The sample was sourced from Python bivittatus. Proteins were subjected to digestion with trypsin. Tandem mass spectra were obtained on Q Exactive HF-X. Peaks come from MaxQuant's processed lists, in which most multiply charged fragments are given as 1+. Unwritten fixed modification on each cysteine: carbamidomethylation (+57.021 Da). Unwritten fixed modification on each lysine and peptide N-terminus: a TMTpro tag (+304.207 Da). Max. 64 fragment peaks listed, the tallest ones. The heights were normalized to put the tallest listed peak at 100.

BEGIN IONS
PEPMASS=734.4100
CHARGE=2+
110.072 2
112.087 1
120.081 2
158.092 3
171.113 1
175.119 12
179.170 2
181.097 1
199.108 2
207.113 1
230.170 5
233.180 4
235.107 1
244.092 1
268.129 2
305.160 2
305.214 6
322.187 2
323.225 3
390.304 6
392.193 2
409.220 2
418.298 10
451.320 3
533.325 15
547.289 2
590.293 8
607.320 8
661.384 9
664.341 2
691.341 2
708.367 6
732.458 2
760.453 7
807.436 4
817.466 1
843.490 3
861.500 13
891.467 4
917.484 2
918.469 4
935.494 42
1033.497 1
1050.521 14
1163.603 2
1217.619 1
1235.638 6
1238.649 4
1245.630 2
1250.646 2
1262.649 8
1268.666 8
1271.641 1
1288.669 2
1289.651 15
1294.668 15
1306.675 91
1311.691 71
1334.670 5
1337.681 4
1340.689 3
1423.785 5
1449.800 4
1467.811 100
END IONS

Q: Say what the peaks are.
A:
175.12,y1 +R
322.19,y2 +F
409.22,y3 +S
607.32,y5 +PT
708.37,y6 +T
807.44,y7 +V
935.49,y8 +Q
1050.52,y9 +D
418.30,b1 +I
533.33,b2 +D
661.38,b3 +Q
760.45,b4 +V
861.50,b5 +T
158.09,y1-NH3
305.16,y2-NH3
392.19,y3-NH3
590.29,y5-NH3
691.34,y6-NH3
917.48,y8-H2O
918.47,y8-NH3
1033.50,y9-NH3
843.49,b5-H2O
390.30,a1
732.46,a4
1467.81,parent
112.09,immonium R-NH3
120.08,immonium F
305.21,tag ion

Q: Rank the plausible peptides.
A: IDQVTPTSFR (almost certain)

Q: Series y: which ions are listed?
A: y1, y2, y3, y5, y6, y7, y8 and y9.

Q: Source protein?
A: Collagen alpha-1(XII) chain (COL12A1, A0A9F2NBY7), residues 1666 to 1675.

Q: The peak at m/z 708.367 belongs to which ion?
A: The peak at m/z 708.367 is y6: the last 6 residues (TPTSFR), charge 1+.

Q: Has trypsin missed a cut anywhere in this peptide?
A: No missed cleavages.